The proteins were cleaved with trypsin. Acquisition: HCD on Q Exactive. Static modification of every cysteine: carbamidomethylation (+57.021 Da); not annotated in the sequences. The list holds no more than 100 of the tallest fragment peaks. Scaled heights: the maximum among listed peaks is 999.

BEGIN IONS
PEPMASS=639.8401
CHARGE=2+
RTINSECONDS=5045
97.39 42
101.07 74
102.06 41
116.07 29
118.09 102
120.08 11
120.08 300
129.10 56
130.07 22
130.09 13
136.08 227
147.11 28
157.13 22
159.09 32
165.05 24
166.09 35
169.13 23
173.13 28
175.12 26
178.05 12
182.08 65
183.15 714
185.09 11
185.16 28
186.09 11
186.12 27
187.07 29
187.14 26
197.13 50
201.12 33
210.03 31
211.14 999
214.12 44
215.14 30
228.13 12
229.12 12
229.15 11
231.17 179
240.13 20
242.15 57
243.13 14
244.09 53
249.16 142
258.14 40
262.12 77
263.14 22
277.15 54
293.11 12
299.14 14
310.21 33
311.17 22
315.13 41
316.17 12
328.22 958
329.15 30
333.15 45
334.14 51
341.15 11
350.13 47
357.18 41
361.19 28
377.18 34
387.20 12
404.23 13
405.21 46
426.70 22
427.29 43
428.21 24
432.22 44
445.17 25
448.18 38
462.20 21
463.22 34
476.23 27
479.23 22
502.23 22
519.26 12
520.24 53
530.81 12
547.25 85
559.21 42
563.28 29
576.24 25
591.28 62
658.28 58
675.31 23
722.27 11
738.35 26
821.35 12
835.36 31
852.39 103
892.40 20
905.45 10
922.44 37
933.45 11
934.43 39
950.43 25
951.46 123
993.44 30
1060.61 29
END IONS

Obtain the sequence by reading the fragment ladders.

The precursor m/z of 639.8401 at charge 2+ translates to a neutral mass of 1277.666 Da.

Beginning at water plus a proton (19.018), read the y ions from the C-terminus:
y1 118.09: +99.07 = V
y2 231.17: +113.08 = L/I
y3 328.22: +97.05 = P
y4 427.29: +99.07 = V
Gap from the last y ion to MH+: 851.38 = a gap that this step does not resolve

b series, N-terminal end first, starting from the mass of a proton (1.007):
b2 277.15: +276.14 = a gap (could be L/I + Y, in either order)
b3 405.21: +128.06 = Q
b4 520.24: +115.03 = D
b5 591.28: +71.04 = A
b6 738.35: +147.07 = F
b7 852.39: +114.04 = N
b8 951.46: +99.07 = V
Remainder from the last b ion to MH+ minus water: 309.20 = a gap that this step does not resolve

What the steps support is {276.14}QDAFNVPLV; they leave the rest open. Any L could be I.

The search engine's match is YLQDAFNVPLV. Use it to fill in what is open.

- YL: calculated 276.147, observed 276.14
Total: 1277.666 Da calculated, 1277.666 Da from the precursor.

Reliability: almost certain
Fragment annotation:
m/z 328.22: y3
m/z 120.08: Imm-F
m/z 136.08: Imm-Y
m/z 231.17: y2
m/z 249.16: a2
m/z 951.46: b8
m/z 852.39: b7
m/z 118.09: y1
m/z 101.07: Imm-Q
m/z 591.28: b5
m/z 277.15: b2
m/z 520.24: b4
m/z 334.14: int. DAF
m/z 405.21: b3
m/z 333.15: int. AFN
m/z 432.22: int. AFNV
m/z 427.29: y4
m/z 315.13: int. QDA
m/z 357.18: int. LQD
m/z 934.43: b8-NH3
m/z 448.18: int. DAFN
m/z 310.21: y3-H2O
m/z 835.36: b7-NH3
m/z 563.28: a5
m/z 361.19: int. FNV
m/z 738.35: b6
m/z 428.21: int. LQDA
m/z 311.17: int. NVP
m/z 502.23: b4-H2O
m/z 462.20: int. QDAF
m/z 387.20: b3-H2O
m/z 933.45: b8-H2O